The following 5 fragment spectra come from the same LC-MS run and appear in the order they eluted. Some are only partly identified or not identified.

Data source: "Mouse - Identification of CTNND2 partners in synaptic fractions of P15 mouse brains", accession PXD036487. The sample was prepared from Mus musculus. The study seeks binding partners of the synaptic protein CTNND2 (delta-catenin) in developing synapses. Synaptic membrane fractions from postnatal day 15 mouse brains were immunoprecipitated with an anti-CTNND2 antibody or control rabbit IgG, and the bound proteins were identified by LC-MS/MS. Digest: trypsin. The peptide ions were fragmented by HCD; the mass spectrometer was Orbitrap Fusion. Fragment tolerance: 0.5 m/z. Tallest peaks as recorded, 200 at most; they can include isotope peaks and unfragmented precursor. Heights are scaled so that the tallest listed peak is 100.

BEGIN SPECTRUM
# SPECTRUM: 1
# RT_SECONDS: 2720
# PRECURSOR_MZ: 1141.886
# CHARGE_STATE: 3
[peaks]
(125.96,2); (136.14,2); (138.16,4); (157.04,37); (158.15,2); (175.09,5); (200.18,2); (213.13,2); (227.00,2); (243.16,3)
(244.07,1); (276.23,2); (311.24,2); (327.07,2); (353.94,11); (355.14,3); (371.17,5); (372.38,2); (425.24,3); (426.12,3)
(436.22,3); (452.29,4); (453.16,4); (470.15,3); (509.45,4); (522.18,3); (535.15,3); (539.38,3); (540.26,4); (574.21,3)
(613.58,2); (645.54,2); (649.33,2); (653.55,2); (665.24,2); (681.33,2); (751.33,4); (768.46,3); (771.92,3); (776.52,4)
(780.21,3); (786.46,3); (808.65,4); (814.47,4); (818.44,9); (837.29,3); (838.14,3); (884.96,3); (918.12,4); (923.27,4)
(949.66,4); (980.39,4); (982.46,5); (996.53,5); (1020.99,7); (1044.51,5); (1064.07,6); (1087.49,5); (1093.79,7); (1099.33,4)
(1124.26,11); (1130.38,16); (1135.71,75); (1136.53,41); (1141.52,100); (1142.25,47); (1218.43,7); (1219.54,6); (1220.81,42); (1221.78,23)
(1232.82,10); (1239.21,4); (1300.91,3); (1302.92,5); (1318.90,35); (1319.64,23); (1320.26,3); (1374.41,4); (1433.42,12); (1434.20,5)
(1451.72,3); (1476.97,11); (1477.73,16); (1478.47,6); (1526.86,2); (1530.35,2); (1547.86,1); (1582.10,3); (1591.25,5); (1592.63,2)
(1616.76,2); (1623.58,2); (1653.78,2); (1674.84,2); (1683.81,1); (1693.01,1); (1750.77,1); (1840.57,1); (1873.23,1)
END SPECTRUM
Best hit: QNQVSTQPVPQEPSRKDYETYQPFPNSTR selected as M+2 (prob. 80%) or QNQVSTQPVPQ(deam)EPSRKDYETYQPFPNSTR selected as M+1 (prob. 5%)
A deamidated peptide is hard to tell from a heavier isotope of the unmodified one.
Peak assignments, taking the likeliest candidate: imm. Y at 136.14, y1-H2O at 157.04, y1 at 175.09, b2 at 243.16, y2 at 276.23, b3-NH3 at 353.94, b3-NH3 13C at 355.14, b3 at 371.17, b4-H2O at 452.29, b4 at 470.15, y5 at 574.21, b7-H2O at 768.46, b7 at 786.46, y7 at 818.44, b9 at 982.46, y20++ at 1220.81, y22++ at 1318.90, b12-NH3 at 1319.64, y24++ at 1433.42, y25++ at 1476.97, b26++ at 1530.35

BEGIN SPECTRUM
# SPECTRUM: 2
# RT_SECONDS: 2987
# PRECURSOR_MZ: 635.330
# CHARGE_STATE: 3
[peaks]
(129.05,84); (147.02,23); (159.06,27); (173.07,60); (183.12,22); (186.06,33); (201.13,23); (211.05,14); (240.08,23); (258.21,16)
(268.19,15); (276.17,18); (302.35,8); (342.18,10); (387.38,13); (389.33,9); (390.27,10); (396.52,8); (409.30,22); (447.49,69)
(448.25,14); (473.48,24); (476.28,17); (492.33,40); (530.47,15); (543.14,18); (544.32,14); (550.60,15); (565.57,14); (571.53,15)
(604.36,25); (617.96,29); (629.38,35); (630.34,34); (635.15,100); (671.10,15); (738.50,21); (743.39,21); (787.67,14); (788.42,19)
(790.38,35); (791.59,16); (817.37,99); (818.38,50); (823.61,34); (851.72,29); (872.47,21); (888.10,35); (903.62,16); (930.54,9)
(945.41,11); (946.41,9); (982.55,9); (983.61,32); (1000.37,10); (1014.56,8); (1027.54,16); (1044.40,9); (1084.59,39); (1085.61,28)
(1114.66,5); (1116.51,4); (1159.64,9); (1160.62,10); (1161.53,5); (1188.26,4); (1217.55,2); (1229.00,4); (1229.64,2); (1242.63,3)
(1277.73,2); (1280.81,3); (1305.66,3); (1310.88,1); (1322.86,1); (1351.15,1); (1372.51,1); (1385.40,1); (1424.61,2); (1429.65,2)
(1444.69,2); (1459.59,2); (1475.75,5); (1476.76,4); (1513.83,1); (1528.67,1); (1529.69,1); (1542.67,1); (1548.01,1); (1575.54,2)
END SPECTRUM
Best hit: KEAVSDLEQ(deam)LWKQNSK (prob. 70%) or KEAVSDLEQLWKQNSK selected as M+1 (prob. 20%)
A deamidated peptide is hard to tell from a heavier isotope of the unmodified one.
Peak assignments, taking the likeliest candidate: y1-H2O at 129.05, y1 at 147.02, imm. W at 159.06, b2-H2O at 240.08, b2 or b5++ at 258.21, y4 at 476.28, b9-H2O++ at 492.33, y5 at 604.36, parent-H2O+++ at 629.38, b7 at 743.39, y13++ at 788.42, y6 at 790.38, y14++ at 823.61, b8 at 872.47, y15++ at 888.10, y7 at 903.62, y8-H2O at 1014.56, b10 at 1114.66, y12-NH3 at 1459.59

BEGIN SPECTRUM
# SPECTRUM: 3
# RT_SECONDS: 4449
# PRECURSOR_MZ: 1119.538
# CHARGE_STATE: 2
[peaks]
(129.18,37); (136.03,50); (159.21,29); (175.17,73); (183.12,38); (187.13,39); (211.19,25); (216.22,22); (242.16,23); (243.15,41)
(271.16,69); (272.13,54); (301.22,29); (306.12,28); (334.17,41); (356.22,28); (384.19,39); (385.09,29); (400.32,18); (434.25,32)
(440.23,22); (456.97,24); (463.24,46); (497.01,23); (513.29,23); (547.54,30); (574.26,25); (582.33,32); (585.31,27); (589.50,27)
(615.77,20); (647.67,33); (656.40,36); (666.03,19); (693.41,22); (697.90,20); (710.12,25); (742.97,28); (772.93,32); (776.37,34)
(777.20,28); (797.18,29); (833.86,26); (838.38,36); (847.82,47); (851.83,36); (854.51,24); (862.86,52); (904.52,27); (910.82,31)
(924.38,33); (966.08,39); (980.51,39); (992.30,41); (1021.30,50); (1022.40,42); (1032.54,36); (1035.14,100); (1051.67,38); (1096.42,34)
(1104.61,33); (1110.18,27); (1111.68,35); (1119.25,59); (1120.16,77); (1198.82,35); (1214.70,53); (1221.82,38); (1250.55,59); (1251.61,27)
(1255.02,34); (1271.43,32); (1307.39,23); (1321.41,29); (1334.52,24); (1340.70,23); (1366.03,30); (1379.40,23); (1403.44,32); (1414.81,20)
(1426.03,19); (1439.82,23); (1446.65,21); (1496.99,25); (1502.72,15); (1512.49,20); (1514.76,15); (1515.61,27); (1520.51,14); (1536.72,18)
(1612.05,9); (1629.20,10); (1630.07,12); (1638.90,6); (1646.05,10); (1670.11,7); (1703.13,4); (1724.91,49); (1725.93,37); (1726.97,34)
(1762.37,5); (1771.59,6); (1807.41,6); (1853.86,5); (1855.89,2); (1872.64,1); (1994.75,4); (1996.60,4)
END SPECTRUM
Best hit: AAQLEPITYTQGLNACEQMR selected as M+1 (prob. 99%)
Peak assignments: imm. Y at 136.03, y1 at 175.17, a3 at 243.15, b3 at 271.16, y2 at 306.12, a4 at 356.22, b4 at 384.19, y3 at 434.25, b5 at 513.29, a6 at 582.33, y15++ at 862.86, parent-H2O++ at 1110.18, y11 at 1250.55, y11 13C at 1251.61, y13 at 1514.76, y15 at 1724.91, y15 13C at 1725.93, y16 at 1853.86

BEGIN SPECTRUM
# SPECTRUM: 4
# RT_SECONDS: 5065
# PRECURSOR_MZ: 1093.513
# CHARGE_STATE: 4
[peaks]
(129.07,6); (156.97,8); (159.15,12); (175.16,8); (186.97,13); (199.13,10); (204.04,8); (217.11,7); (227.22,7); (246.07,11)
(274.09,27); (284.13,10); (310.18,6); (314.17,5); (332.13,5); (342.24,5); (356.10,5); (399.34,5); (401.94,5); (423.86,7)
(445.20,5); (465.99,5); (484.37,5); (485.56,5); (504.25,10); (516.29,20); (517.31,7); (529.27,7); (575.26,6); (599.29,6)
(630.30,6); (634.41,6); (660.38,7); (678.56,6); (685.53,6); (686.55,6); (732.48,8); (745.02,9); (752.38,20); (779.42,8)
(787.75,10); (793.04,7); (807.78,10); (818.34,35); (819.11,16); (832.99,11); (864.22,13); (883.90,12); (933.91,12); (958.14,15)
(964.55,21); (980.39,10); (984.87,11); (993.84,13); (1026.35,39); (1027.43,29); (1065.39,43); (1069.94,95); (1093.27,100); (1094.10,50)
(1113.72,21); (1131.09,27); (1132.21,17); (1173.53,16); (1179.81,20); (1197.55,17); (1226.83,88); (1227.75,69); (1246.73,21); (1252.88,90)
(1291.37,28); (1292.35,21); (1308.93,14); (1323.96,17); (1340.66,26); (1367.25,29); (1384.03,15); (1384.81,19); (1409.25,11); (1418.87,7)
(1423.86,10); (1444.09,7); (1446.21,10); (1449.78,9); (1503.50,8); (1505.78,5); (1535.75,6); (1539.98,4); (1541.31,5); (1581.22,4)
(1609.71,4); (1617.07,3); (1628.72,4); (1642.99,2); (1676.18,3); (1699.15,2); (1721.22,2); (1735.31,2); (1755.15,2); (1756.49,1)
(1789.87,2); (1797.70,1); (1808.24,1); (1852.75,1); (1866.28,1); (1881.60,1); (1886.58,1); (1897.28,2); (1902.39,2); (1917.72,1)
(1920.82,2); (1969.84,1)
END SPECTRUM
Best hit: EIIEKADEMLSEDVSVEPEGDQGLESLQGKDDYGFPGSQK selected as M+2 (prob. 85%)
Peak assignments: y1-H2O at 129.07, y6++ at 332.13, b3 at 356.10, y5 at 516.29, y5 13C at 517.31, b11++ at 630.30, b13++ at 752.38, y23+++ at 818.34, y9-H2O at 980.39, y21++ or y10 at 1113.72, y23++ at 1226.83, y35+++ at 1252.88, y24++ at 1291.37, y25++ at 1340.66, y26++ at 1384.03, b13 at 1503.50, y14 at 1539.98, y15-NH3 at 1609.71, b30++ at 1628.72

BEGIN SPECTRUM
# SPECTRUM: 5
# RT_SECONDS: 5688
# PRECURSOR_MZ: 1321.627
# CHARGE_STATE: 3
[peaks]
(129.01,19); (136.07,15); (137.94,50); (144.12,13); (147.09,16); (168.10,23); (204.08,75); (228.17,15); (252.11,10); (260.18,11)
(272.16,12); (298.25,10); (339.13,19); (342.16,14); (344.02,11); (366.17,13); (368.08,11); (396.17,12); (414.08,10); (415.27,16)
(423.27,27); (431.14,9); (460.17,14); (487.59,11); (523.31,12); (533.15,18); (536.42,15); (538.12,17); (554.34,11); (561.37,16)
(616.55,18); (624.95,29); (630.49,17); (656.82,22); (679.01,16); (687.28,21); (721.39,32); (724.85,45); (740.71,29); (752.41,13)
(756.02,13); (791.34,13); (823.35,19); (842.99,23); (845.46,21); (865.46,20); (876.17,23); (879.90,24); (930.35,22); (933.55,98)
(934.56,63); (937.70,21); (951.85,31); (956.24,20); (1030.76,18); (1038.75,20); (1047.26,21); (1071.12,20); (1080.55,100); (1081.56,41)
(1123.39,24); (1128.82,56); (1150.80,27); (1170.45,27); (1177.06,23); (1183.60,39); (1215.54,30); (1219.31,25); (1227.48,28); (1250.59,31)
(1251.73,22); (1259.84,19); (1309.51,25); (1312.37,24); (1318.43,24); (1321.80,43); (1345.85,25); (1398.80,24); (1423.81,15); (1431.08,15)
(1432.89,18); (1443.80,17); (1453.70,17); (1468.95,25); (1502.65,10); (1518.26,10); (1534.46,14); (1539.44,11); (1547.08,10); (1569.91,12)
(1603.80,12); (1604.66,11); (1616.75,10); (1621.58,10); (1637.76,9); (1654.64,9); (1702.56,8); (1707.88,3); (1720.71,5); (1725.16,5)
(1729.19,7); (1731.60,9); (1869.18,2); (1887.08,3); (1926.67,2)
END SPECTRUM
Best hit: VQASDKDSGANGEIAYTITDGNN(deam)GDAFGIFPDGQLYIK (prob. 40%) or VQASDKDSGANGEIAYTITDGNNGDAFGIFPDGQLYIK selected as M+1 (prob. 30%) or VQASDKDSGAN(deam)GEIAYTITDGNNGDAFGIFPDGQLYIK (prob. 10%) or VQASDKDSGANGEIAYTITDGN(deam)NGDAFGIFPDGQLYIK (prob. 5%)
A deamidated peptide is hard to tell from a heavier isotope of the unmodified one.
Peak assignments, taking the likeliest candidate: imm. Y at 136.07, y1 at 147.09, b2 at 228.17, y2 at 260.18, y3 at 423.27, y4 at 536.42, b13++ at 630.49, y6 at 721.39, y8 at 933.55, y8 13C at 934.56, y9 at 1080.55, y9 13C at 1081.56, y21++ at 1128.82, y11 at 1250.59, y11 13C at 1251.73, b15 at 1443.80, y28++ at 1502.65, b32++ at 1621.58, b17 at 1707.88